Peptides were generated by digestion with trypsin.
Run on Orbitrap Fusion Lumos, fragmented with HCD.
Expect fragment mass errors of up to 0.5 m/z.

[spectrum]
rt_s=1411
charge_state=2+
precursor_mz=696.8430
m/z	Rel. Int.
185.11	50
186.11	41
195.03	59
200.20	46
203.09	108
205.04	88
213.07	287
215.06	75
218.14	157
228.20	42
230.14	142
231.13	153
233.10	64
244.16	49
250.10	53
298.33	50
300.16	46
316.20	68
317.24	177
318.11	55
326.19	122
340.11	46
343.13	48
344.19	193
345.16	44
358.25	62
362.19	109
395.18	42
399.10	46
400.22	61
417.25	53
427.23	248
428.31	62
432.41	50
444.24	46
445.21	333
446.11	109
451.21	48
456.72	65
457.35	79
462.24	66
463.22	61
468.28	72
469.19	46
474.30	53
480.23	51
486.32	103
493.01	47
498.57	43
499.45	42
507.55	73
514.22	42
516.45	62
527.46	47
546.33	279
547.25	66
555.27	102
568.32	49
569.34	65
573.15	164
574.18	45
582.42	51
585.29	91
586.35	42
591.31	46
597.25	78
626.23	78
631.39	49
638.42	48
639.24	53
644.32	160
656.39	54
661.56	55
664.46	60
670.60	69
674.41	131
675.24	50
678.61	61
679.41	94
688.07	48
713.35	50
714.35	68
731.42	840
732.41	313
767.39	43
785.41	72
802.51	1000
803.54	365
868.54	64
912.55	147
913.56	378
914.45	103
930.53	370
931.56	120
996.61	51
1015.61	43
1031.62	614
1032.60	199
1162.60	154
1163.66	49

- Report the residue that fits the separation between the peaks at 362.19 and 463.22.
  The observed gap, 101.03, agrees with the residue mass of threonine (T), 101.05.

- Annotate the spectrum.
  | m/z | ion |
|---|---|
| 218.14 | y2 +AK |
| 317.24 | y3 +V |
| 546.33 | y5 +TQ |
| 674.41 | y6 +Q |
| 731.42 | y7 +G |
| 802.51 | y8 +A |
| 930.53 | y9 +Q |
| 1031.62 | y10 +T |
| 1162.60 | y11 +M |
| 231.13 | b2 +ET |
| 362.19 | b3 +M |
| 463.22 | b4 +T |
| 591.31 | b5 +Q |
| 200.20 | y2-18 |
| 427.23 | y4-18 |
| 656.39 | y6-18 |
| 713.35 | y7-18 |
| 785.41 | y8-17 |
| 912.55 | y9-18 |
| 213.07 | b2-18 |
| 344.19 | b3-18 |
| 644.32 | b6-18 |
| 203.09 | a2 |
| 445.21 | y4 or b4-18 |
| 547.25 | y5+i |
| 675.24 | y6+i |
| 732.41 | y7+i |
| 803.54 | y8+i |
| 931.56 | y9+i |
| 1032.60 | y10+i |
| 1163.66 | y11+i |

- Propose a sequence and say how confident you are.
  ETMTQAGQTQVAK
Conf.: confident
Runners-up: -

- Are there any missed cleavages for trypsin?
  None.

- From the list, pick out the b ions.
  b2, b3, b4 and b5.

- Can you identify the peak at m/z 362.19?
  m/z 362.19 = b3; the first 3 residues (ETM), charge 1+.

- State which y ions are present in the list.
  y2, y3, y5, y6, y7, y8, y9, y10 and y11.